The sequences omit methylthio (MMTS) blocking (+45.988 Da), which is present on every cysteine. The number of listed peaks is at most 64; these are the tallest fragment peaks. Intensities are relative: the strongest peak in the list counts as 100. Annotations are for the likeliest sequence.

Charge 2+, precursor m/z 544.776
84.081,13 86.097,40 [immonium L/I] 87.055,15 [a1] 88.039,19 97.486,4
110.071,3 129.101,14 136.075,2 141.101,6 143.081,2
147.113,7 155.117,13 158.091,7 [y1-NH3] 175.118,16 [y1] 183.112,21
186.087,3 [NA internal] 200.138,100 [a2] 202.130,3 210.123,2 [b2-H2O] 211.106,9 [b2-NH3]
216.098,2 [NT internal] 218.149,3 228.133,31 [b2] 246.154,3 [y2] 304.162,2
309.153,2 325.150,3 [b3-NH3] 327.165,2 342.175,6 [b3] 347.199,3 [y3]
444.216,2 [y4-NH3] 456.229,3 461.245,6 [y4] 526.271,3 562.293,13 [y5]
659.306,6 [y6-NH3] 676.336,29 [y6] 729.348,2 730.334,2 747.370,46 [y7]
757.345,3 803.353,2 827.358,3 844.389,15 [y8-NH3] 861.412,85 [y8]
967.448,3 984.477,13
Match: NLNANTNTAR
Confidence in the match: almost certain, 99%
Could also be: -
PTMs: none
Theoretical neutral mass: 1087.5370 Da
Explained intensity: 75%
Neutral mass: 1087.537 Da
Order not fixed by the main ion series: N1-L2

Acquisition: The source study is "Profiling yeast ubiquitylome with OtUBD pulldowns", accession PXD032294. The sample was obtained from Saccharomyces cerevisiae. Experimental condition: material: whole cell lysate, affinity pulldown eluate; medium: YPD; time: mid-exponential phase. Digestion of the proteins employed trypsin. The mass spectrometer was Q Exactive.